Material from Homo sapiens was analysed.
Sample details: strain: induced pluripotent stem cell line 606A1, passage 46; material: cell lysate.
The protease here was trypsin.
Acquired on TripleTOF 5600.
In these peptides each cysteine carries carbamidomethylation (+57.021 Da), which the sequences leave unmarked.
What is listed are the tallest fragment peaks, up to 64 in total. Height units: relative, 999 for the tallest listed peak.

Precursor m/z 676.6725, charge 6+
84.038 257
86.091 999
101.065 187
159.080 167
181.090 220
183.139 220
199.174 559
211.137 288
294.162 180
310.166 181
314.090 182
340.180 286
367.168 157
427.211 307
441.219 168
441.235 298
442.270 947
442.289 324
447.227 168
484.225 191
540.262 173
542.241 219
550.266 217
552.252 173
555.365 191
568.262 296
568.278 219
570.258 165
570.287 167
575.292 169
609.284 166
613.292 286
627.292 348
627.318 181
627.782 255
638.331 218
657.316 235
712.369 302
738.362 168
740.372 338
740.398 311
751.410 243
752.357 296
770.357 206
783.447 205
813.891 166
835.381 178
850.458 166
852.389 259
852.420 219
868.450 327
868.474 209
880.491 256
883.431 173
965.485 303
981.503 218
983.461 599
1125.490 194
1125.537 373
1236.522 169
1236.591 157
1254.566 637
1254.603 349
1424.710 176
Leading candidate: IIPTLEEGLQLPSPTATSQLPLESDAVECLNYQHYK [good]
Mods: only the fixed ones | Chemical formula: C180H284N44O60S | Mass error: -8.2 ppm | Intensity explained: 19% | Order not fixed by the main ion series: I1-L20, P21-S24, D25-V27, H34-K36
Assigned peaks: y3 = 447.227, y4 = 575.292, y9²⁺ = 627.782, y5 = 738.362, y12²⁺ = 770.357, y6-NH3 = 835.381, y6 = 852.389, y7 = 965.485, y16²⁺ = 983.461, y8 = 1125.537, y9 = 1254.566